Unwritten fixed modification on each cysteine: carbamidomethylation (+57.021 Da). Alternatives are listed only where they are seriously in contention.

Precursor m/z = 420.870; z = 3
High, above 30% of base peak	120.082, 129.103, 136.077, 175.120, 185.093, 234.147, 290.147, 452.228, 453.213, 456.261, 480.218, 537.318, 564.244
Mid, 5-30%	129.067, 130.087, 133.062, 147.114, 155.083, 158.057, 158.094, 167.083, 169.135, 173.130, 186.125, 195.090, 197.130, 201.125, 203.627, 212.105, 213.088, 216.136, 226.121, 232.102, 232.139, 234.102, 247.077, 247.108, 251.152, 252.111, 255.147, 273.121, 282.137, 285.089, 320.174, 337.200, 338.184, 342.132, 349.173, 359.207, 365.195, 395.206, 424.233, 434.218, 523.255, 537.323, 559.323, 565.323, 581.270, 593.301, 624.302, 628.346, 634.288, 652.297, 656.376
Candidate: SLHGGIDQYDR 0.99
Modified residues: none; Chemical formula: C53H81N17O19; Calculated mass: 1259.5895 Da; Matched intensity: 42%; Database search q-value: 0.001; Protein match: Probable ATP-dependent RNA helicase DDX46 (DDX46, Q7L014); Position in protein: 648-658; Species: Homo sapiens; Order not fixed by the main ion series: S1-L2, I6-D7
Assignments: y1 +R (175.120) | y2 +D (290.147) | y3 +Y (453.213) | y4 +Q (581.270) | b2 +SL (201.125) | b3 +H (338.184) | b4 +G (395.206) | b5 +G (452.228) | y1-NH3 (158.094) | y2-NH3 (273.121) | y4-NH3 (564.244) | y4-H2O^2 (282.137) | b3-H2O (320.174) | b5-H2O (434.218) | a2 (173.130) | a5 (424.233) | int(HGG) (252.111) | int(LHGG) (365.195) | imm. Y (136.077)

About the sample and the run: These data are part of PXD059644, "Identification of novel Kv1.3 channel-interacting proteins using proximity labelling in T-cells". The sample comes from Homo sapiens. Conditions of this sample: strain: Jurkat clone E6-1; material: cells; medium: RPMI-1640 with 10% FBS. The peptides come from proteins digested with trypsin. Instrument = Q Exactive. Fragment m/z values are singly charged equivalents where a charge could be assigned, and as recorded otherwise.